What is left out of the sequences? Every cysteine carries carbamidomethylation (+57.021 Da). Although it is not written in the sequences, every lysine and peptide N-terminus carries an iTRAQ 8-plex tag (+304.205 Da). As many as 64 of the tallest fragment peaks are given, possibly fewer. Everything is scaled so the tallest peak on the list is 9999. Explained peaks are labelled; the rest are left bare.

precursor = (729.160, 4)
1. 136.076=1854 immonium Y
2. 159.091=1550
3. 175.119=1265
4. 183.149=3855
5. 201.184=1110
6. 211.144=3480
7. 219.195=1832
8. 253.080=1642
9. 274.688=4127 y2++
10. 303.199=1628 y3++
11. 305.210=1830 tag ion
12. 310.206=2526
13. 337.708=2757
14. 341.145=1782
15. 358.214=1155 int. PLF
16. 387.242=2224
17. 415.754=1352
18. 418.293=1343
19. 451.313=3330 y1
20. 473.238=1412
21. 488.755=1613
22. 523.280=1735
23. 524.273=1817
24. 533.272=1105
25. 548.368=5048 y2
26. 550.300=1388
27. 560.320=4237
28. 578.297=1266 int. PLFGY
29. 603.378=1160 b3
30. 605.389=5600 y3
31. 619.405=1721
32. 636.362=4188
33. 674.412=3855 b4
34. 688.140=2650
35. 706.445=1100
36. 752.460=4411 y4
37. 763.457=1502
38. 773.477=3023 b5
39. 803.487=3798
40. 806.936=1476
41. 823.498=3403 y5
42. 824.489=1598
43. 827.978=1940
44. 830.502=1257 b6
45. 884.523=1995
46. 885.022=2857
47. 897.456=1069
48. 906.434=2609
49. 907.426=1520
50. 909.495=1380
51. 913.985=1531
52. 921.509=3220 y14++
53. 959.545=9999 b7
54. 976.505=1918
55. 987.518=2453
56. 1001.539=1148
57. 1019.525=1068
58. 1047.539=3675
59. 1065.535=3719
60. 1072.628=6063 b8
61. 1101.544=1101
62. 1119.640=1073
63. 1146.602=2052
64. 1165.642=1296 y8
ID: GLQAVGEIPLFGYVNDIAFGPK (99%)
Chemical formula: C123[13C]14H213N31[15N]2O36 | Theoretical neutral mass: 2912.6261 Da | Intensity explained: 41% | Bond coverage: 12 of 21 | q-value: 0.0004 | Neutral mass: 2912.611 Da | Residues the ladder does not order: G1-Q3, P9-V14, N15-I17

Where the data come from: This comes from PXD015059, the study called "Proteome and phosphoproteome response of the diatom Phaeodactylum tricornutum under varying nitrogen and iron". The sample is from Phaeodactylum tricornutum. Digest: trypsin. Instrument = LTQ Orbitrap Velos.